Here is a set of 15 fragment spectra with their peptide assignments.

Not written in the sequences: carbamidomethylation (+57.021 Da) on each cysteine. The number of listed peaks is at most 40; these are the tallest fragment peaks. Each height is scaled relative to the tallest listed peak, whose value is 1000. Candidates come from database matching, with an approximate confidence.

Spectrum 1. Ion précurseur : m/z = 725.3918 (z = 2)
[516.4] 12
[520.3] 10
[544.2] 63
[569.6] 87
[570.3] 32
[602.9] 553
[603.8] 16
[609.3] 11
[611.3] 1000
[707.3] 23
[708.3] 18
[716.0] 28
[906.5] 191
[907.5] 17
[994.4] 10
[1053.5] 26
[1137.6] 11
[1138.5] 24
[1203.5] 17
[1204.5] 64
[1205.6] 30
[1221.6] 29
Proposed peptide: DIPAFPLSASLYR (fairly high, 90%)
Intensity explained: 63%
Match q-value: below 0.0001
Organism: Magallana gigas
Explained peaks: y11++ = 611.3; y8 = 906.5; y11-NH3 = 1204.5; b5 = 544.2; y11-NH3 13C = 1205.6; y11 = 1221.6; y9 = 1053.5; y8 13C = 907.5; y5 = 609.3

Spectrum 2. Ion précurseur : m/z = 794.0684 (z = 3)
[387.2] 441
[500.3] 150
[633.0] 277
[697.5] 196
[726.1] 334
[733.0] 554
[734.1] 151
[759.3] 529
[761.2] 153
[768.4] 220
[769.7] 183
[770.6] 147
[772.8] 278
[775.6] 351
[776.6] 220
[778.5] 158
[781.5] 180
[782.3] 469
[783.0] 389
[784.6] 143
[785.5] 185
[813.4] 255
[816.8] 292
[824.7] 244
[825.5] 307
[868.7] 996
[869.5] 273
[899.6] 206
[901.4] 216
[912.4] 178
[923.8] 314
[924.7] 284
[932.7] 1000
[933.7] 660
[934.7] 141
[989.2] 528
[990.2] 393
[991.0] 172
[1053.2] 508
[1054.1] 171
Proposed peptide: QFQIQSAIAESQHVFTPYSAK (high, 99%)
Intensity explained: 41%
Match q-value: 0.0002
Explained peaks: y17++ = 932.7; y16++ = 868.7; y13++ = 733.0; y18++ = 989.2; y19++ = 1053.2; b13-H2O++ = 726.1; y11++ = 633.0; y7 = 813.4; b16-H2O++ or b8-NH3 = 899.6; y12++ = 697.5; y8 = 912.4; b4-NH3 = 500.3; b14++ = 784.6

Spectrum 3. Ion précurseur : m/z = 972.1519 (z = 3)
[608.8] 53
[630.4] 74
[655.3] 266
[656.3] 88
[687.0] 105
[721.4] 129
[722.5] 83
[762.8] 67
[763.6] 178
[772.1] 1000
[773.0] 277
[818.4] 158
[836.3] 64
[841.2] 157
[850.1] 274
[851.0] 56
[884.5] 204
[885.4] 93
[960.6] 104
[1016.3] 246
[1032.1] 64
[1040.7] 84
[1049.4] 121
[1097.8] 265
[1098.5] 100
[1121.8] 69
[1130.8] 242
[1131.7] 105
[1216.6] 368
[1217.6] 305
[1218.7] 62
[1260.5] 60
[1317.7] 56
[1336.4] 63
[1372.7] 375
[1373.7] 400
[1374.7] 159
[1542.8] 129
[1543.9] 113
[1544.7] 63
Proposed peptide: VGHSALGVYPDYLPQTPSTLYPYGYR (fairly high, 90%)
Intensity explained: 75%
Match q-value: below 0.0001
Explained peaks: y13++ = 772.1; b13 13C = 1373.7; b13 = 1372.7; y10 = 1216.6; y10 13C = 1217.6; b16++ = 850.1; y5 = 655.3; y18++ = 1097.8; y17++ = 1016.3; b21++ = 1130.8; b9 = 884.5; y6 = 818.4; b8 = 721.4; y13 = 1542.8; b20++ = 1049.4; y13 13C = 1543.9; b13++ = 687.0; b9 13C = 885.4; y5 13C = 656.3; b12++ = 630.4; y13-H2O++ = 762.8; b23++ = 1260.5; y11 = 1317.7; y10++ = 608.8

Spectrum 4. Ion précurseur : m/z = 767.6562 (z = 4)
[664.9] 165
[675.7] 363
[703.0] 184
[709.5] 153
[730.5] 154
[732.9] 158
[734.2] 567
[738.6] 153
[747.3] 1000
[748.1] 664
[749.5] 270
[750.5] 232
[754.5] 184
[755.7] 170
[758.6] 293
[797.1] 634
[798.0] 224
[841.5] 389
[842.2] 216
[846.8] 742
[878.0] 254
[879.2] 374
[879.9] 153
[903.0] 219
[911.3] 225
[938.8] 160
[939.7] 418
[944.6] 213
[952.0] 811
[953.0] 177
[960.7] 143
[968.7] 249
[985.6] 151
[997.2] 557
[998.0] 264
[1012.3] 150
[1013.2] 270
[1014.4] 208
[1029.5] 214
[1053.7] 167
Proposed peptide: LTFALTDLSIGDEVVPMLHTDVITTHTK (fairly high, 90%)
Intensity explained: 35%
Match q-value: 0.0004
Explained peaks: y26+++ = 952.0; y15++ = 846.8; y14++ = 797.1; y18++ = 997.2; y23+++ = 841.5; y24+++ = 879.2; y17++ = 968.7; b9-H2O = 944.6; y19++ = 1053.7; b14++ = 738.6

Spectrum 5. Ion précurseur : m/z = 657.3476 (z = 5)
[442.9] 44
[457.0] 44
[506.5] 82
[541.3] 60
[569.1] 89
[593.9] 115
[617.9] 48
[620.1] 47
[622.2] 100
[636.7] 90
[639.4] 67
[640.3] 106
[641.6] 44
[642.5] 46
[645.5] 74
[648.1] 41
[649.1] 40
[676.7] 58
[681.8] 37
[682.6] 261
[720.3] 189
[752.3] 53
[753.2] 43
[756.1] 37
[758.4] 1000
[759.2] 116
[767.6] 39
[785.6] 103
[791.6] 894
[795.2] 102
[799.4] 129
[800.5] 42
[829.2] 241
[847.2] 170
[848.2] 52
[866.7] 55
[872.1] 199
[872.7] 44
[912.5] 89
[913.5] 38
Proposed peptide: KIEGLEELVNLEELYASHNGIEKVEGLEK (fairly high, 90%)
Intensity explained: 41%
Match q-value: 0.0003
Explained peaks: y20+++ = 758.4; y18+++ = 682.6; y23+++ = 872.1; y19+++ or y13++ = 720.3; b7 = 799.4; b8 = 912.5; b9++ = 506.5; b5 = 541.3; b7 13C = 800.5; y14++ = 756.1

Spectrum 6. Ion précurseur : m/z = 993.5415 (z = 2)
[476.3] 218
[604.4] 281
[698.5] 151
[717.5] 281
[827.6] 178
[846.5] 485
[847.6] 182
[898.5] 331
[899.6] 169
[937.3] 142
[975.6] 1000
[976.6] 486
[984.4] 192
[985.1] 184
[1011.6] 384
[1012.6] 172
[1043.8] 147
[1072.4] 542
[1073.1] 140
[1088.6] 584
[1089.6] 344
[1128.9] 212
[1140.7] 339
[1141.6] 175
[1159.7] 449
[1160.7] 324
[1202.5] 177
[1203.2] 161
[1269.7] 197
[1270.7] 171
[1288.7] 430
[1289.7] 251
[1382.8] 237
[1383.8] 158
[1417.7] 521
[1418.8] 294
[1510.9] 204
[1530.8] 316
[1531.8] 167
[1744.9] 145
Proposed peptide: IKDVIEEAIEELQTLSR (high, 99%)
Intensity explained: 83%
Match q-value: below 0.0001
Explained peaks: y8 = 975.6; y9 = 1088.6; y12 = 1417.7; y8 13C = 976.6; y7 = 846.5; y10 = 1159.7; y11 = 1288.7; b9 = 1011.6; y9 13C = 1089.6; b10 = 1140.7; b8 = 898.5; y10 13C = 1160.7; y13 = 1530.8; y12 13C = 1418.8; y5 = 604.4; y6 = 717.5; y11 13C = 1289.7; b12 = 1382.8; y4 = 476.3; b13 = 1510.9; b11 = 1269.7; parent-H2O++ = 984.4; y7 13C = 847.6; b7 = 827.6; b9 13C = 1012.6; b8 13C = 899.6; y13 13C = 1531.8; b12 13C = 1383.8; b6 = 698.5; y15 = 1744.9; y16++ = 937.3

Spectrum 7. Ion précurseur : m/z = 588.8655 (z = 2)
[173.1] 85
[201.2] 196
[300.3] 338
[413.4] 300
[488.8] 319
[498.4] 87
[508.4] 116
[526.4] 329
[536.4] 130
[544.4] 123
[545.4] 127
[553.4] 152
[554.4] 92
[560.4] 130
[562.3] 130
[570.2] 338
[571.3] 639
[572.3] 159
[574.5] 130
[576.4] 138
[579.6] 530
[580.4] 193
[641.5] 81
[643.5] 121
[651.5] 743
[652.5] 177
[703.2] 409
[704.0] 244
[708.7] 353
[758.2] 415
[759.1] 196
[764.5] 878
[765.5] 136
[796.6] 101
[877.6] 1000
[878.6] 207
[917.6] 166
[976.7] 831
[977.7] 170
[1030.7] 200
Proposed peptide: SLVLLDYIIK (high, 99%)
Intensity explained: 64%
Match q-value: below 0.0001
Explained peaks: y7 = 877.6; y6 = 764.5; y8 = 976.7; y5 = 651.5; parent-H2O++ = 579.6; b3 = 300.3; b5 = 526.4; y8++ = 488.8; b4 = 413.4; y7 13C = 878.6; b9 = 1030.7; b2 = 201.2; y5 13C = 652.5; y8 13C = 977.7; b8 = 917.6; y6 13C = 765.5; y4 = 536.4; y9++ = 545.4; b5-H2O = 508.4; a5 = 498.4; a2 = 173.1; b6 = 641.5

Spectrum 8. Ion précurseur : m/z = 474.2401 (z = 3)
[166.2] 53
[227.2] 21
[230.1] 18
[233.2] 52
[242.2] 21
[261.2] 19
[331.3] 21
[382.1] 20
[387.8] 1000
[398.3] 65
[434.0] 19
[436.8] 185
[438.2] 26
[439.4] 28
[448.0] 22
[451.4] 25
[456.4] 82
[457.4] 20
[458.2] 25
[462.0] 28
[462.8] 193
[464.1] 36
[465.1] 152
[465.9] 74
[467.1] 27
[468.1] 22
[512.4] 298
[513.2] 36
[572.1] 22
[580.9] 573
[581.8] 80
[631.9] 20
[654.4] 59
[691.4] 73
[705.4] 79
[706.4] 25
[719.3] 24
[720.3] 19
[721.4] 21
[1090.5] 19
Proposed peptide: LFHASFASNDRR (fairly high, 90%)
Intensity explained: 65%
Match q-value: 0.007
Organism: Magallana gigas
Explained peaks: b7++ or y10+++ = 387.8; y10++ = 580.9; y9++ = 512.4; y11+++ = 436.8; b3 = 398.3; y11++ = 654.4; y2++ = 166.2; a2 = 233.2; y2 = 331.3; b2 = 261.2; b10 = 1090.5

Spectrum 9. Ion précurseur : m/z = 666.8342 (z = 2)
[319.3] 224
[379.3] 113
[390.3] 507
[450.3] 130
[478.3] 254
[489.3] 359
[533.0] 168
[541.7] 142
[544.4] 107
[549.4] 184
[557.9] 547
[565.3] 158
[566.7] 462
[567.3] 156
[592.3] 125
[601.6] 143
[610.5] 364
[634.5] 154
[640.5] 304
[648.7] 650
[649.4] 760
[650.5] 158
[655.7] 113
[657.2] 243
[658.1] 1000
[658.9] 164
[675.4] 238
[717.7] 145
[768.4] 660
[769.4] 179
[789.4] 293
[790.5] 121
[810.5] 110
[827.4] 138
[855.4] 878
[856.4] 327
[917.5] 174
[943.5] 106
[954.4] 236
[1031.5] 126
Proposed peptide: ISTNQNWVAGSR (high, 99%)
Intensity explained: 37%
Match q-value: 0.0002
Explained peaks: parent-H2O++ = 658.1; y4 = 390.3; y10++ = 566.7; y11++ = 610.5; y5 = 489.3; y7 = 789.4; y6 = 675.4; y3 = 319.3; y8 = 917.5; b7-NH3 = 827.4; y9 = 1031.5; y7 13C = 790.5; b5 = 544.4; b8 = 943.5

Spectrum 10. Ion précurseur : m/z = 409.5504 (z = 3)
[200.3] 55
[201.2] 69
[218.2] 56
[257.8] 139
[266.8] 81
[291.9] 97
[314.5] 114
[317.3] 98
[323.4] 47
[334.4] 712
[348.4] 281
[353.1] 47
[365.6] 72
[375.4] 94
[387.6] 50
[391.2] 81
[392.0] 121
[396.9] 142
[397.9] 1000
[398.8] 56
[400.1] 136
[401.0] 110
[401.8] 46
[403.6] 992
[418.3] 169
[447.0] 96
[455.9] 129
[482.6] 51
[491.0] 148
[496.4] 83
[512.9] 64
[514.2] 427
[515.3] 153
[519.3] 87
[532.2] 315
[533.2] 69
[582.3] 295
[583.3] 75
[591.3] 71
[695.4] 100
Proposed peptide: DLHSEINTVAK (high, 99%)
Intensity explained: 45%
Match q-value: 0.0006
Explained peaks: parent-H2O+++ = 403.6; y5 = 532.2; b5 = 582.3; b6++ = 348.4; y4 = 418.3; y9-H2O++ = 491.0; y5-H2O++ = 257.8; b8++ = 455.9; b6 = 695.4; y3 = 317.3; b5++ = 291.9; b9-H2O++ = 496.4; y5++ = 266.8; b5 13C = 583.3; y5 13C = 533.2; y2 = 218.2; y6++ = 323.4

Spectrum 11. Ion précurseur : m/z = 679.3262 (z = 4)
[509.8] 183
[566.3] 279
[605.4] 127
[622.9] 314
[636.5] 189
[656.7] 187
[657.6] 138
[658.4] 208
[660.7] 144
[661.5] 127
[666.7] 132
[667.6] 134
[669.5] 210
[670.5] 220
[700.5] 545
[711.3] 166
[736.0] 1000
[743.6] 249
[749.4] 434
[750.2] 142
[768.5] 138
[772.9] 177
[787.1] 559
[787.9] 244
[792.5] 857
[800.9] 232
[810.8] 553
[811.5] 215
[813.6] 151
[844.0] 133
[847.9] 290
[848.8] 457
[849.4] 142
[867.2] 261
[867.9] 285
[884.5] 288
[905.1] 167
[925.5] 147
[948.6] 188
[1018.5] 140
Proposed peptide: ATSNICTAQALLANMSAMYAVYHGR (fairly high, 90%)
Intensity explained: 41%
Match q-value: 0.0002
Explained peaks: y13++ = 736.0; y14++ = 792.5; y12++ = 700.5; y15++ = 848.8; b12++ = 622.9; y16++ = 884.5; y20+++ = 743.6; b13++ = 658.4; y17++ = 948.6; b18++ = 925.5; b10 = 1018.5

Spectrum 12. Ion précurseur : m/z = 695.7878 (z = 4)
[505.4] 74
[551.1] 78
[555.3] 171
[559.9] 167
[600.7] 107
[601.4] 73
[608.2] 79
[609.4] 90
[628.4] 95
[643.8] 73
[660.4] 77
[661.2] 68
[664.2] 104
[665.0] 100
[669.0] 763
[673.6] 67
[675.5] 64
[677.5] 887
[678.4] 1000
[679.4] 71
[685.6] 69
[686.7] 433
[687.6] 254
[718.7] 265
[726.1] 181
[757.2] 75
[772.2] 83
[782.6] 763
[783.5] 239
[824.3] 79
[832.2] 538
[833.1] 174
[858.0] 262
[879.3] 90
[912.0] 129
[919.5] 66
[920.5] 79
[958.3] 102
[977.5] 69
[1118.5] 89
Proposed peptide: TEHPGGCSHSEDVGIVCSNECSSFK (fairly high, 90%)
Intensity explained: 32%
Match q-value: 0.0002
Explained peaks: b15++ = 782.6; b16++ = 832.2; b20+++ = 718.7; b14++ = 726.1; b16+++ = 555.3; y9++ = 559.9; b17++ = 912.0; y8 = 958.3; y5 = 628.4; y10++ = 609.4; y9 = 1118.5; y6 = 757.2

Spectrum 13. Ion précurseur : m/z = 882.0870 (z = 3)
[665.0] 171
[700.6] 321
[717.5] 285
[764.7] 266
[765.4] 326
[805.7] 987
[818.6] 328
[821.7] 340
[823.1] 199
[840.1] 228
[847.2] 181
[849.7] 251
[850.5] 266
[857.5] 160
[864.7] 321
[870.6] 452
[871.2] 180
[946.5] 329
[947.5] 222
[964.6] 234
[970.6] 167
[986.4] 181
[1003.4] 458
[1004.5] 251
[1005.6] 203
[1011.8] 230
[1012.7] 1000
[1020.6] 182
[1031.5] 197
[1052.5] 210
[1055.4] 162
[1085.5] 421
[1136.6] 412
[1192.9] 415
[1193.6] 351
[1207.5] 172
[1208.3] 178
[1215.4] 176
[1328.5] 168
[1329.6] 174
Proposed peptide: QEDTGYYQMVIAELGGATEDVINK (fairly high, 90%)
Intensity explained: 36%
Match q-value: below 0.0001
Explained peaks: y10 = 1003.4; b22++ = 1192.9; b14++ = 821.7; y9 = 946.5; y7 = 818.6; b12++ = 700.6; y6 = 717.5; y10 13C = 1004.5; b18++ = 964.6; y9 13C = 947.5; y10-NH3 = 986.4; b10 = 1215.4; b11 13C = 1329.6; b11++ = 665.0; b11 = 1328.5; b7 = 857.5

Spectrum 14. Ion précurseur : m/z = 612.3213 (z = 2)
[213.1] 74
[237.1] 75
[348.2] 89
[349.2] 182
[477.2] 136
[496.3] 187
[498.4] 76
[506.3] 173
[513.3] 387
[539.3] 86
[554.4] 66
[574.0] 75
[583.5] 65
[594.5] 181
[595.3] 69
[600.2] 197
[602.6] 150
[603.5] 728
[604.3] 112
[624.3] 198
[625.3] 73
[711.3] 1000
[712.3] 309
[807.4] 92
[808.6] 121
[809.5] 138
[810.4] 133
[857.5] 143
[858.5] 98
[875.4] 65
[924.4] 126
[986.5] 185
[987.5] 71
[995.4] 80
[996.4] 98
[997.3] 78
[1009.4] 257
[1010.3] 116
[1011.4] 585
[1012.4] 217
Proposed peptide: VISNVSFQSSR (high, 99%)
Intensity explained: 69%
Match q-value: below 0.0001
Explained peaks: y6 = 711.3; parent-H2O++ = 603.5; y9 = 1011.4; b5 = 513.3; y6 13C = 712.3; y9 13C = 1012.4; y5 = 624.3; b6 = 600.2; b5-NH3 = 496.3; y3 = 349.2; y9++ = 506.3; b8-H2O = 857.5; y4 = 477.2; y7 = 810.4; y8 = 924.4; b8-H2O 13C = 858.5; b2 = 213.1; y5 13C = 625.3; b8 = 875.4

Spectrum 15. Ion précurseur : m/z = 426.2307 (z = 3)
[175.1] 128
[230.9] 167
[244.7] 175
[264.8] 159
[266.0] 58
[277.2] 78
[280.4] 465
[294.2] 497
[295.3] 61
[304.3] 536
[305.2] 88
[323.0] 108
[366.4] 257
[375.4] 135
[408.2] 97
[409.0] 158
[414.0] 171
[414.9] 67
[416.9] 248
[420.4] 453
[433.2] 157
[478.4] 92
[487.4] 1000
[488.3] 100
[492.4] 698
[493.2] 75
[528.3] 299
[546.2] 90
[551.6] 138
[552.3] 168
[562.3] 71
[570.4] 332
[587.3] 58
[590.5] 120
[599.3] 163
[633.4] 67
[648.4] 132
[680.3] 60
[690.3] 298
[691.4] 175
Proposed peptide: HRPPVGSIEER (high, 99%)
Intensity explained: 68%
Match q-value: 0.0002
Explained peaks: b9++ = 487.4; y9++ = 492.4; y2 = 304.3; b2 or b5++ = 294.2; parent-H2O+++ = 420.4; y10++ = 570.4; y4-H2O = 528.3; y6 = 690.3; b7++ = 366.4; b4++ or b7+++ = 244.7; y6 13C = 691.4; b8-H2O++ = 414.0; y3 = 433.2; y1 = 175.1; b6++ = 323.0; b9-H2O++ = 478.4; y4 = 546.2; b2-NH3 = 277.2; y5 = 633.4; b5 = 587.3

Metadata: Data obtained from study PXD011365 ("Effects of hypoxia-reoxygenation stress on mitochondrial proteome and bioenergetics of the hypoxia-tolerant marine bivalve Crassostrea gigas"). Sample: Magallana gigas. Proteins were subjected to digestion with trypsin. The fragment scans are low resolution (about ±0.5 m/z).